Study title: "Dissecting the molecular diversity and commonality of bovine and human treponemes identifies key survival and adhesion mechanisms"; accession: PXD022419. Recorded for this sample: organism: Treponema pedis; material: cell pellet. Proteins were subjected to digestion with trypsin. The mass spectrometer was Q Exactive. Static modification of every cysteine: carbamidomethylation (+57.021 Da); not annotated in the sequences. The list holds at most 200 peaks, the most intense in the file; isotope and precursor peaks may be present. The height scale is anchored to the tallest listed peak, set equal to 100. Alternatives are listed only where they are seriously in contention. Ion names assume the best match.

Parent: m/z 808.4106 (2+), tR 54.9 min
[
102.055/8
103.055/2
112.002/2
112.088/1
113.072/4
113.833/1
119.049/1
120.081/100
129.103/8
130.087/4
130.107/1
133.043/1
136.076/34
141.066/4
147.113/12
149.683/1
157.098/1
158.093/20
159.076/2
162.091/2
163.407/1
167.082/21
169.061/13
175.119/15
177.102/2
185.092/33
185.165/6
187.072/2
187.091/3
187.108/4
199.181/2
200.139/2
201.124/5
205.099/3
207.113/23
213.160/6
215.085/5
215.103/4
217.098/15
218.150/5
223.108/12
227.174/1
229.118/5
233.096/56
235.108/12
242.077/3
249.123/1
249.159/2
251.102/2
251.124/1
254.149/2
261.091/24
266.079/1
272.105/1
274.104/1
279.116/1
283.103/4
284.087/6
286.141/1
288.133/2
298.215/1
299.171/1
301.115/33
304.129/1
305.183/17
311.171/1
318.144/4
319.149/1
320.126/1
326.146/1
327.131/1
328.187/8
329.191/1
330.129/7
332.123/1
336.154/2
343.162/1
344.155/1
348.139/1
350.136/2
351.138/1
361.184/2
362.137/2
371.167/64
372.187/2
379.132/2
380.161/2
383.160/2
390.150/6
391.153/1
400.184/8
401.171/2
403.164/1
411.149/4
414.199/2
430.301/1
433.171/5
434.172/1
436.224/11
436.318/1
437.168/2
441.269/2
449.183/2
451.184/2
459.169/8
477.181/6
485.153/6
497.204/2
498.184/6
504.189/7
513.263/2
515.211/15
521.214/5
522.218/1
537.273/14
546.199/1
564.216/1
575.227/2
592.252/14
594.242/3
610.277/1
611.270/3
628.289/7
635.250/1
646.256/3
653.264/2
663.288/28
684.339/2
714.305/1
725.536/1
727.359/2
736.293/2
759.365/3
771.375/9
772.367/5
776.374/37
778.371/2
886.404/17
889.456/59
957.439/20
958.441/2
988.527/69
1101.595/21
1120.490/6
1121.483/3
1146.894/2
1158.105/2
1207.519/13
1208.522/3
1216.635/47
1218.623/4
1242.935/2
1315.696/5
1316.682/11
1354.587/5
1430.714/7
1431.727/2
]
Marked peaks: 102.055 [imm E]; 112.088 [imm R-NH3]; 133.043 [imm C(cam)]; 158.093 [a(2)]; 169.061 [b(2)-NH3]; 175.119 [y(1)]; 283.103 [b(3)-H2O]; 284.087 [b(3)-NH3]; 286.141 [int(ADV)]; 298.215 [int(IIA)]; 301.115 [b(3)]; 328.187 [int(VDI)]; 329.191 [int(VDI) isotope]; 330.129 [int(DVD)]; 344.155 [y(3)-NH3]; 361.184 [y(3)]; 372.187 [a(4)]; 383.160 [b(4)-NH3]; 400.184 [b(4)]; 436.224 [y(8)-H2O++]; 441.269 [int(DIVI)]; 497.204 [b(5)-H2O]; 498.184 [b(5)-NH3]; 504.189 [y(4)-NH3]; 515.211 [b(5)]; 521.214 [y(4)]; 522.218 [y(4) isotope]; 575.227 [y(5)-NH3]; 592.252 [y(5)]; 610.277 [b(6)-H2O]; 611.270 [b(6)-NH3]; 628.289 [b(6)]; 646.256 [y(6)-NH3]; 663.288 [y(6)]; 727.359 [b(7)]; 776.374 [y(7)]; 889.456 [y(8)]; 988.527 [y(9)]; 1216.635 [y(11)]; 1315.696 [y(12)]
Interpretation: NADVDIVIIAACGER (confident, 99%)
Mods: only the fixed ones
Elemental formula: C67H114N20O24S
Intensity explained: 37%
Cleavages seen: 11 of 14
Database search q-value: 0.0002
Precursor neutral mass: 1614.807 Da
Apparently also in the isolation window: EMFSYADSFTMSAK/2 at m/z 807.85, with 147.113 [y(1)]; 218.150 [y(2)]; 261.091 [b(2)]; 305.183 [y(3)]; 537.273 [y(5)]; 684.339 [y(6)]; 771.375 [y(7)]; 886.404 [y(8)]; 957.439 [y(9)]